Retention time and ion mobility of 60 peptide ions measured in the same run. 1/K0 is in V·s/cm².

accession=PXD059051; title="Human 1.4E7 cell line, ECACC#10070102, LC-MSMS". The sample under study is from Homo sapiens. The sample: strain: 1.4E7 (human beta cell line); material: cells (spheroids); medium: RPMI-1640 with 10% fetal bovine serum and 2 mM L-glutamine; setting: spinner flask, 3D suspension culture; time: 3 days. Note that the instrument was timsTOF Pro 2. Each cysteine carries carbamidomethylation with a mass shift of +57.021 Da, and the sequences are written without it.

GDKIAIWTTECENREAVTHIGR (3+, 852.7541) RT 24.1 min; 1/K0 = 1.023
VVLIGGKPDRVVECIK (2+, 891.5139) RT 22.8 min; 1/K0 = 1.141
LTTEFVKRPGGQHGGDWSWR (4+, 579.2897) RT 22.2 min; 1/K0 = 0.888
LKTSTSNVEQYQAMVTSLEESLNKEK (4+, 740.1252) RT 38.7 min; 1/K0 = 0.949
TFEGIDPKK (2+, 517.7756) RT 12.3 min; 1/K0 = 0.830
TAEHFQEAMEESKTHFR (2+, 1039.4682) RT 17.0 min; 1/K0 = 1.193
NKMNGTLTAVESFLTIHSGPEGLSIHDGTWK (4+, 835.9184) RT 40.2 min; 1/K0 = 1.042
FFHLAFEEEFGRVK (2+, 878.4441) RT 34.5 min; 1/K0 = 1.156
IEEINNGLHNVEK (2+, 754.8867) RT 14.7 min; 1/K0 = 1.025
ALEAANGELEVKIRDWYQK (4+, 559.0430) RT 32.1 min; 1/K0 = 0.812
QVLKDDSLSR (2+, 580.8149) RT 10.0 min; 1/K0 = 0.901
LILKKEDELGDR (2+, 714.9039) RT 12.9 min; 1/K0 = 0.985
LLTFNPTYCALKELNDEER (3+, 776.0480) RT 36.5 min; 1/K0 = 1.038
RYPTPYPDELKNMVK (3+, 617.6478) RT 26.1 min; 1/K0 = 0.931
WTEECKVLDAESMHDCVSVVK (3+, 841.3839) RT 26.0 min; 1/K0 = 1.023
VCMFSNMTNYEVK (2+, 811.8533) RT 30.8 min; 1/K0 = 1.054
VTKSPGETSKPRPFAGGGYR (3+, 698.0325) RT 9.1 min; 1/K0 = 0.886
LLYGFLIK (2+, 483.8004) RT 38.2 min; 1/K0 = 0.809
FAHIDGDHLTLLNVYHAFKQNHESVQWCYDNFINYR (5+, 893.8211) RT 38.5 min; 1/K0 = 1.048
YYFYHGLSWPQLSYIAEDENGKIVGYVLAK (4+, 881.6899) RT 42.1 min; 1/K0 = 1.065
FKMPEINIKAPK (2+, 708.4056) RT 27.9 min; 1/K0 = 1.000
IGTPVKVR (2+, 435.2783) RT 9.7 min; 1/K0 = 0.798
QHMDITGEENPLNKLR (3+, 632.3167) RT 24.5 min; 1/K0 = 0.916
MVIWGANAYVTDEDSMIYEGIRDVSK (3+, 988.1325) RT 41.8 min; 1/K0 = 1.125
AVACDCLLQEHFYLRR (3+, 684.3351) RT 29.4 min; 1/K0 = 0.886
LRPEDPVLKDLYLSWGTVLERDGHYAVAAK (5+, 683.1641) RT 41.8 min; 1/K0 = 0.949
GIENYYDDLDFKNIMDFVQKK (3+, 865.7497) RT 41.8 min; 1/K0 = 1.048
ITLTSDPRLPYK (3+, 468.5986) RT 23.6 min; 1/K0 = 0.785
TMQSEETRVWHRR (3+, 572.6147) RT 9.9 min; 1/K0 = 0.815
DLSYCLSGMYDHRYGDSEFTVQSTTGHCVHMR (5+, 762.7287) RT 30.0 min; 1/K0 = 0.945
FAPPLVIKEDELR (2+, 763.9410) RT 31.3 min; 1/K0 = 1.072
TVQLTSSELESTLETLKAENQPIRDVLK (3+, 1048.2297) RT 40.8 min; 1/K0 = 1.108
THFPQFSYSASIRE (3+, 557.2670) RT 27.6 min; 1/K0 = 0.803
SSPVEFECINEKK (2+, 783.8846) RT 18.6 min; 1/K0 = 1.051
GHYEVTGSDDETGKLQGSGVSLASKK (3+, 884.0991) RT 15.5 min; 1/K0 = 1.074
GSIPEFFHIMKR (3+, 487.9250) RT 31.9 min; 1/K0 = 0.757
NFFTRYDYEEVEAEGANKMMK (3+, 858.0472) RT 31.1 min; 1/K0 = 1.080
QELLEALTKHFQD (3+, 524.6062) RT 35.7 min; 1/K0 = 0.819
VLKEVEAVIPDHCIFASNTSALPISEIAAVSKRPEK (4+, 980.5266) RT 36.2 min; 1/K0 = 1.093
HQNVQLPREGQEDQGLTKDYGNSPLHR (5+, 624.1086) RT 17.6 min; 1/K0 = 0.882
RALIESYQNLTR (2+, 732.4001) RT 21.9 min; 1/K0 = 1.010
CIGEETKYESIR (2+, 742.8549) RT 14.2 min; 1/K0 = 1.002
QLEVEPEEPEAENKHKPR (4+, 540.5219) RT 10.1 min; 1/K0 = 0.816
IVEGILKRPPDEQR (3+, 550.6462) RT 15.4 min; 1/K0 = 0.831
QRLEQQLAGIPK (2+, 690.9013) RT 19.9 min; 1/K0 = 0.983
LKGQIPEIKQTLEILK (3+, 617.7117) RT 32.3 min; 1/K0 = 0.894
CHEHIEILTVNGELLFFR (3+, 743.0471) RT 38.9 min; 1/K0 = 1.011
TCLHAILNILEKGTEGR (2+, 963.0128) RT 37.3 min; 1/K0 = 1.241
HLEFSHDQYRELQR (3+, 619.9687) RT 15.4 min; 1/K0 = 0.851
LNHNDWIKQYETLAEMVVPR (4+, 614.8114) RT 42.1 min; 1/K0 = 0.854
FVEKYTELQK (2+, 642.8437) RT 15.4 min; 1/K0 = 0.947
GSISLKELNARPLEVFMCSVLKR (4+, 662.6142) RT 41.8 min; 1/K0 = 0.919
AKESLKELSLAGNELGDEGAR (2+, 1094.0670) RT 24.1 min; 1/K0 = 1.201
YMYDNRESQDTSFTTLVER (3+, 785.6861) RT 29.2 min; 1/K0 = 0.936
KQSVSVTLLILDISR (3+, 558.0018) RT 41.5 min; 1/K0 = 0.858
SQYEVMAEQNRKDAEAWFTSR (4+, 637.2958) RT 29.8 min; 1/K0 = 0.850
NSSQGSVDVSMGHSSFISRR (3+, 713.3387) RT 18.1 min; 1/K0 = 0.949
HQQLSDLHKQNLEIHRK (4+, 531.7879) RT 9.4 min; 1/K0 = 0.788
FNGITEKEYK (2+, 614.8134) RT 12.1 min; 1/K0 = 0.929
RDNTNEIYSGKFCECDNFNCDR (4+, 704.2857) RT 20.6 min; 1/K0 = 0.887